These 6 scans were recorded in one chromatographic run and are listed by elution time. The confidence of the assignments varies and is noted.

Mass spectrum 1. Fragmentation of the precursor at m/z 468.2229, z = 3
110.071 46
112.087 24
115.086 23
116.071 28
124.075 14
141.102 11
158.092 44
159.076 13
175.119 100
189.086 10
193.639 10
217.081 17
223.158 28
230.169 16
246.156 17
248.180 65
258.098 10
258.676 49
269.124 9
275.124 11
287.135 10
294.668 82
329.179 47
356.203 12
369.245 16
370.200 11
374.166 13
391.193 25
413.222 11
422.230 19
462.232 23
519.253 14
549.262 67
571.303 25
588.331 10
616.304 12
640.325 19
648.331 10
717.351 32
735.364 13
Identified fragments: 175.12 -> y1 +R | 391.19 -> y3 +SE | 462.23 -> y4 +A | 549.26 -> y5 +S | 648.33 -> y6 +V | 193.64 -> b1++ +[TMT6plex]-R | 588.33 -> b3 +SD | 294.67 -> b3++ | 158.09 -> y1-NH3 | 287.14 -> y2-NH3 | 374.17 -> y3-NH3 | 717.35 -> y7-H3PO4 | 571.30 -> b3-NH3 | 329.18 -> b4-H3PO4++ | 422.23 -> b6-H3PO4++ | 159.08 -> SA internal | 189.09 -> SE-CO internal | 217.08 -> SE internal | 112.09 -> immonium R-NH3 | 230.17 -> intact tag
Plausible peptides:
1. [TMT6plex]-RSDS[Phospho]VSASER - near certain
Modified residues: a TMT 6/10/11-plex tag on the N-terminus and phosphorylation on S4
Calculated monoisotopic mass: 1401.6452 Da
Matched intensity: 59%
Order taken from the database: S2-D3, S8-E9

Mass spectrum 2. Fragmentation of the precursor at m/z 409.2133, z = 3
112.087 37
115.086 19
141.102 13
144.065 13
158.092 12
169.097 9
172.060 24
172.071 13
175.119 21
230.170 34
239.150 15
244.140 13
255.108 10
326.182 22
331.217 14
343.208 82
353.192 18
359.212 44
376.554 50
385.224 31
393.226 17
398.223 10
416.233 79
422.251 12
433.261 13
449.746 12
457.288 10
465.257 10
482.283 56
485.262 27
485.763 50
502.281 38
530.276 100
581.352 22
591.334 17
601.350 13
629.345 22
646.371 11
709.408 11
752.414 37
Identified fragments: 175.12 -> y1 +R | 359.21 -> b1 +[TMT6plex]-E | 416.23 -> b2 +G | 530.28 -> b3 +N | 629.35 -> b4 +V | 393.23 -> b5++ +R | 158.09 -> y1-NH3 | 244.14 -> y2-H3PO4 | 343.21 -> y3-H3PO4 | 385.22 -> y7-H3PO4++ | 398.22 -> b2-H2O | 331.22 -> a1 | 502.28 -> a3 | 601.35 -> a4 | 376.55 -> parent-H3PO4+++ | 172.07 -> GN internal | 112.09 -> immonium R-NH3 | 230.17 -> intact tag
Plausible peptides:
1. [TMT6plex]-EGNVRVS[Phospho]R - near certain
Modified residues: a TMT 6/10/11-plex tag on the N-terminus and phosphorylation on S7
Calculated monoisotopic mass: 1224.6179 Da
Matched intensity: 59%
Order taken from the database: V6-S7

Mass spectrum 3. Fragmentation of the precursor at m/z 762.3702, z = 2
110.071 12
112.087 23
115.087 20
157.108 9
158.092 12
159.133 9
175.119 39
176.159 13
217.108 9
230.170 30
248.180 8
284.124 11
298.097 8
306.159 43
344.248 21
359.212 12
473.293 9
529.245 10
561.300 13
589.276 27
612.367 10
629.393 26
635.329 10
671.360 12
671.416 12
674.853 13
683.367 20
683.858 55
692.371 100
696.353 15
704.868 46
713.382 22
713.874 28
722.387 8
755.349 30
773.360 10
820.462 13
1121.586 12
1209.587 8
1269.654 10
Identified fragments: 175.12 -> y1 +R | 306.16 -> y2 +M | 589.28 -> y5 +PGE | 359.21 -> b1 +[TMT6plex]-E | 671.42 -> b3 +RR | 157.11 -> y1-H2O | 158.09 -> y1-NH3 | 755.35 -> y7-H3PO4 | 713.38 -> parent-H3PO4++ | 284.12 -> PGE internal | 112.09 -> immonium R-NH3 | 230.17 -> intact tag
Plausible peptides:
1. [TMT6plex]-ERRPS[Phospho]PGEMR - near certain
Modified residues: a TMT 6/10/11-plex tag on the N-terminus and phosphorylation on S5
Calculated monoisotopic mass: 1522.7279 Da
Matched intensity: 34%
Order taken from the database: P4-S5, P6-E8

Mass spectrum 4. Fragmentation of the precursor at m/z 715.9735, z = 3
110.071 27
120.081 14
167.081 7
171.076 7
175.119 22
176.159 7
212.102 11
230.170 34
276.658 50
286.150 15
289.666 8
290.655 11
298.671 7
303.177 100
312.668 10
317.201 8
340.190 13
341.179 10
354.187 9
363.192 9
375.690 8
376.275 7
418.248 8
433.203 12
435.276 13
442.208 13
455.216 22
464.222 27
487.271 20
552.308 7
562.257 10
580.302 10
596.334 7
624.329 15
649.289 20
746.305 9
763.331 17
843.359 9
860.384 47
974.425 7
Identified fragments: 175.12 -> y1 +R | 303.18 -> y2 +Q | 562.26 -> y5 +GSD | 649.29 -> y6 +S | 763.33 -> y7 +N | 860.38 -> y8 +P | 974.43 -> y9 +N | 317.20 -> b1 +[TMT6plex]-S | 418.25 -> b2 +T | 286.15 -> y2-NH3 | 746.31 -> y7-NH3 | 843.36 -> y8-NH3 | 487.27 -> b3-H3PO4 | 624.33 -> b4-H3PO4 | 312.67 -> b4-H3PO4++ | 363.19 -> b5-H3PO4++ | 464.22 -> b7-H3PO4++ | 212.10 -> NP internal | 110.07 -> immonium H | 120.08 -> immonium F | 230.17 -> intact tag
Plausible peptides:
1. [TMT6plex]-STS[Phospho]HTSDFNPNSGSDQR - very likely
Modified residues: a TMT 6/10/11-plex tag on the N-terminus and phosphorylation on S3
Calculated monoisotopic mass: 2144.8963 Da
Matched intensity: 66%
Order taken from the database: S3-F8, G13-D15

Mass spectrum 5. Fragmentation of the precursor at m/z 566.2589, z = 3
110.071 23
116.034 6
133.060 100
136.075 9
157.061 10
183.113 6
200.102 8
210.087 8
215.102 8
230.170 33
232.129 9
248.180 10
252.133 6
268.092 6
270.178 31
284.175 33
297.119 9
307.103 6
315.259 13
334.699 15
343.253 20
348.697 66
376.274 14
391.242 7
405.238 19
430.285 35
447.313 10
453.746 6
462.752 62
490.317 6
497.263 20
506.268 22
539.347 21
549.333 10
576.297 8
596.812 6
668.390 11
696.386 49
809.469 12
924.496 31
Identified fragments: 133.06 -> y1 +N | 232.13 -> y2 +V | 343.25 -> b1 +[TMT6plex]-I | 430.29 -> b2 +S | 284.18 -> b3++ +H | 696.39 -> b4 +E | 348.70 -> b4++ | 809.47 -> b5 +L | 405.24 -> b5++ | 924.50 -> b6 +D | 462.75 -> b6++ | 506.27 -> b7++ +S | 116.03 -> y1-NH3 | 215.10 -> y2-NH3 | 549.33 -> b3-H2O | 453.75 -> b6-H2O++ | 497.26 -> b7-H2O++ | 576.30 -> b9-H3PO4++ | 315.26 -> a1 | 539.35 -> a3 | 668.39 -> a4 | 110.07 -> immonium H | 230.17 -> intact tag
Plausible peptides:
1. [TMT6plex]-ISHELDSAS[Phospho]SEVN - toss-up
2. [TMT6plex]-ISHELDS[Phospho]ASSEVN - long shot
3. [TMT6plex]-ISHELDSASS[Phospho]EVN - long shot
The doubt is over which residue is modified.

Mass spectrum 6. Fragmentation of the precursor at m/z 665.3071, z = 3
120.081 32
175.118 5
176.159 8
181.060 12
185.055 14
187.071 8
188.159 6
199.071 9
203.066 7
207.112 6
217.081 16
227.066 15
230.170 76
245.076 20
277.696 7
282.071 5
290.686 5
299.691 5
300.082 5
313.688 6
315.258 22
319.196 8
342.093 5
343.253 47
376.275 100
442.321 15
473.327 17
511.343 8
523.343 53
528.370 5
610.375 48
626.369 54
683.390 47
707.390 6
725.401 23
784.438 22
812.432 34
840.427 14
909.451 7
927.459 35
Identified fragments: 376.28 -> y1 +K[TMT6plex] | 523.34 -> y2 +F | 610.38 -> y3 +S | 725.40 -> y4 +D | 840.43 -> y5 +D | 343.25 -> b1 +[TMT6plex]-I | 442.32 -> b2 +V | 707.39 -> y4-H2O | 511.34 -> b3-H3PO4 | 626.37 -> b4-H3PO4 | 683.39 -> b5-H3PO4 | 812.43 -> b6-H3PO4 | 927.46 -> b7-H3PO4 | 315.26 -> a1 | 185.06 -> DS-H2O internal | 187.07 -> GE internal | 203.07 -> DS internal | 217.08 -> ED-CO internal | 227.07 -> ED-H2O internal | 245.08 -> ED internal | 120.08 -> immonium F | 230.17 -> intact tag
Plausible peptides:
1. [TMT6plex]-IVS[Phospho]DGEDEDDSFK[TMT6plex] - near certain
Modified residues: a TMT 6/10/11-plex tag on the N-terminus, phosphorylation on S3 and a TMT 6/10/11-plex tag on K13
Calculated monoisotopic mass: 1992.8971 Da
Matched intensity: 83%
Order taken from the database: S3-E8

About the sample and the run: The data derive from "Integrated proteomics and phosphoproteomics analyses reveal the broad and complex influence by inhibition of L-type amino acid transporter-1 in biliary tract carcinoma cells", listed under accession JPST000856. The material is from Homo sapiens. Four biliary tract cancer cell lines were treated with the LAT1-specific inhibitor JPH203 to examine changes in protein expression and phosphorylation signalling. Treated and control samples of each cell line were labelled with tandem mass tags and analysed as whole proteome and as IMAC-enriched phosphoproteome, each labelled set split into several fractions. Sample details: strain: KKU-100; material: biliary tract cancer cells; extract: IMAC phosphopeptide enrichment. The digestion used trypsin. Acquired on Q Exactive.